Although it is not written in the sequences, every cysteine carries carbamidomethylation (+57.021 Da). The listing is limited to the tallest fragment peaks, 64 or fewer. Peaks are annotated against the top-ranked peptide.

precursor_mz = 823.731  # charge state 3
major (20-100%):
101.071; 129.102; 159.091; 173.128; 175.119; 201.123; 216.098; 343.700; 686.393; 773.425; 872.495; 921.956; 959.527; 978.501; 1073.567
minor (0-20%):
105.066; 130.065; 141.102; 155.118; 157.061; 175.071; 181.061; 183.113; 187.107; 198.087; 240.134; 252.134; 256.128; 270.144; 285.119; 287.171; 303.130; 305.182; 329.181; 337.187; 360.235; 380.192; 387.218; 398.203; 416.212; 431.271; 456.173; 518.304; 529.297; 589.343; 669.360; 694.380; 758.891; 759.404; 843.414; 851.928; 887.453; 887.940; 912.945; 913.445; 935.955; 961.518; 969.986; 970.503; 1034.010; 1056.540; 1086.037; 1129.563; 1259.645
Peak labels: 101.071 imm(Q) | 157.061 SS-H2O internal | 159.091 imm(W) | 173.128 a2 | 175.071 SS internal | 175.119 y1 | 183.113 b2-H2O | 187.107 SV internal | 198.087 SQ-H2O internal | 201.123 b2 | 216.098 SQ internal | 256.128 SPA internal | 270.144 b3-H2O | 285.119 SSQ-H2O internal | 303.130 SSQ internal | 329.181 SQI internal | 343.700 y7^2 | 360.235 y3 | 387.218 y8^2 | 398.203 b4-H2O | 416.212 b4 | 431.271 y4 | 518.304 y5 | 529.297 b5 | 589.343 y6 | 669.360 b7-H3PO4 | 686.393 y7 | 694.380 y13^2 | 758.891 y14^2 | 773.425 y8 | 843.414 b16-H3PO4^2 | 851.928 y16^2 | 872.495 y9 | 887.453 y17^2 | 921.956 y18-H3PO4^2 | 959.527 y10 | 978.501 y19-H3PO4^2 | 1056.540 y11-NH3 | 1073.567 y11 | 1086.037 y21-H3PO4^2 | 1129.563 y22-H3PO4^2 | 1259.645 y12
Putative IDs: {"LSSQIS[+79.9663]AGEEKWNSVSPASAGKR": "very strong, 99%"}
PTMs: phosphorylation on S6
Molecular formula: C101H166N31O39P
Calculated mass: 2468.1697 Da
Matched intensity: 81%
Organism: Homo sapiens
Order not shown by the fragments: L1-S2, S3-Q4, G8-E9, G21-K22

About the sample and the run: Species of origin: Homo sapiens. Conditions of this sample: health: multiple myeloma; strain: AMO-1; extract: phosphopeptide enrichment (Fe3+-IMAC). The peptides come from proteins digested with trypsin. Fragmentation: HCD; instrument: Q Exactive Plus.